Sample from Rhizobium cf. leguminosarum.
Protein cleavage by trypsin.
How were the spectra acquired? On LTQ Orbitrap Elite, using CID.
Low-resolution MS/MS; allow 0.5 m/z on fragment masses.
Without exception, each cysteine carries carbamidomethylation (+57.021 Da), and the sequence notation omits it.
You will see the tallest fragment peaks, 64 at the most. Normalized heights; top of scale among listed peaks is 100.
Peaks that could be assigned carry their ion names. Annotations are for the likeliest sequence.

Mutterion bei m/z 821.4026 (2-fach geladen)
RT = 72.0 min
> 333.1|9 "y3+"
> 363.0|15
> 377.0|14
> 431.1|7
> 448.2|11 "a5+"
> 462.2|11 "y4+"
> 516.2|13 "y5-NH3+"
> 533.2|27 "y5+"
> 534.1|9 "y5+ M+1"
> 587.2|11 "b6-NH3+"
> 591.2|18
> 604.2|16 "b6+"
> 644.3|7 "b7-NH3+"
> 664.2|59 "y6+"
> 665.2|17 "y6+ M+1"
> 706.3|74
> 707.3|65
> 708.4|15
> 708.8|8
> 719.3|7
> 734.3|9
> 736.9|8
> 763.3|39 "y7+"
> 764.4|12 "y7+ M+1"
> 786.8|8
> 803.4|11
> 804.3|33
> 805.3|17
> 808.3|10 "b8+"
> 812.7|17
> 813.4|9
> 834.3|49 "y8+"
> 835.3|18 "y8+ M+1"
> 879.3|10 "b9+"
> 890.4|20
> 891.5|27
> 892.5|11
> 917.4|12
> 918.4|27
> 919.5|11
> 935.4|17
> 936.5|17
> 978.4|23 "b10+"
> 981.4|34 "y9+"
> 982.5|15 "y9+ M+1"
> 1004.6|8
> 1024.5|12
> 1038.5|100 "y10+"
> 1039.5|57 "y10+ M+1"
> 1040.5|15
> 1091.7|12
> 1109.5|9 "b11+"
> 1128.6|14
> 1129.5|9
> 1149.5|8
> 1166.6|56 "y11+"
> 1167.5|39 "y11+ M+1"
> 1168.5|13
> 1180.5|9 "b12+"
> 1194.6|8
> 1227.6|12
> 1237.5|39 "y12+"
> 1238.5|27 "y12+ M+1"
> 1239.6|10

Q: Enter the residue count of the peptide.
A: Length: 16 residues.

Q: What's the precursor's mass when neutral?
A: It comes to 1640.791 Da, via (m/z − 1.00728) × 2.

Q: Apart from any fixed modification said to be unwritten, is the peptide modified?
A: No, none.

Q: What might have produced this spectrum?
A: IGAYAQGFAVMAEASR, 99%

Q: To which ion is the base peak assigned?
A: The ion at m/z 1038.5 is y10+, corresponding to the last 10 residues (GFAVMAEASR), charge 1+.

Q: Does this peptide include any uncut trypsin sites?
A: Count: 0.

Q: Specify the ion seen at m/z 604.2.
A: The ion observed at m/z 604.2 is b6+. It represents the first 6 residues (IGAYAQ), charge 1+.

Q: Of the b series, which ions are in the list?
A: b6, b8, b9, b10, b11 and b12.